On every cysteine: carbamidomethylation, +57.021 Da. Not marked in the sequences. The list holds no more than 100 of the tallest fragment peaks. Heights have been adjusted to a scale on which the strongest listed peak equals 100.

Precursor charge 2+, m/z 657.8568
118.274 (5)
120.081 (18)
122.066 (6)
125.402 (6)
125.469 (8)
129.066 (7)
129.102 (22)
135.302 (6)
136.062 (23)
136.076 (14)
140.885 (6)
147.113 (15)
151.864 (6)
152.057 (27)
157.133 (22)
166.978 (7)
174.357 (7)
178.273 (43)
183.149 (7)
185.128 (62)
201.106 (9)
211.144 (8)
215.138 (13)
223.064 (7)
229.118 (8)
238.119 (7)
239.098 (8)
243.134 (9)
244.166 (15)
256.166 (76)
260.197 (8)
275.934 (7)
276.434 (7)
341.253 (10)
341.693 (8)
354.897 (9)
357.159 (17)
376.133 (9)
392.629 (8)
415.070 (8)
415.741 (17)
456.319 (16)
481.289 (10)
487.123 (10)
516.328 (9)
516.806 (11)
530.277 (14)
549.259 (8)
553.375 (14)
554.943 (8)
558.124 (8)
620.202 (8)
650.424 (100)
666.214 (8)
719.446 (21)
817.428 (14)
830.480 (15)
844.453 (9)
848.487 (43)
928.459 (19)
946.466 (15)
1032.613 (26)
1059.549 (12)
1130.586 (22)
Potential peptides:
#1 LAALES(ph)PPPVLK (firm, 99%)
Chemical formula: C58H100N13O19P | Intensity explained: 57% | Order not fixed by the main ion series: L1-A2, P9-V10
Annotation: 147.113 y1 +K; 260.197 y2 +L; 456.319 y4 +PV; 553.375 y5 +P; 650.424 y6 +P; 817.428 y7 +S(ph); 946.466 y8 +E; 1059.549 y9 +L; 530.277 y9²⁺; 1130.586 y10 +A; 185.128 b2 +LA; 256.166 b3 +A; 129.102 y1-H2O; 341.253 y3-H2O; 719.446 y7-H3PO4; 848.487 y8-H3PO4; 928.459 y8-H2O; 481.289 y9-H3PO4²⁺; 1032.613 y10-H3PO4; 516.806 y10-H3PO4²⁺; 157.133 a2; 215.138 LE-CO internal; 243.134 LE internal

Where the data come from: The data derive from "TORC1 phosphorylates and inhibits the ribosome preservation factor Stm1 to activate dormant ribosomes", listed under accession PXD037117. Species in the dataset: Saccharomyces cerevisiae and Homo sapiens. Recorded for this sample: extract: phosphopeptides (Fe(III)-IMAC enrichment). Source instrument: Orbitrap Fusion Lumos.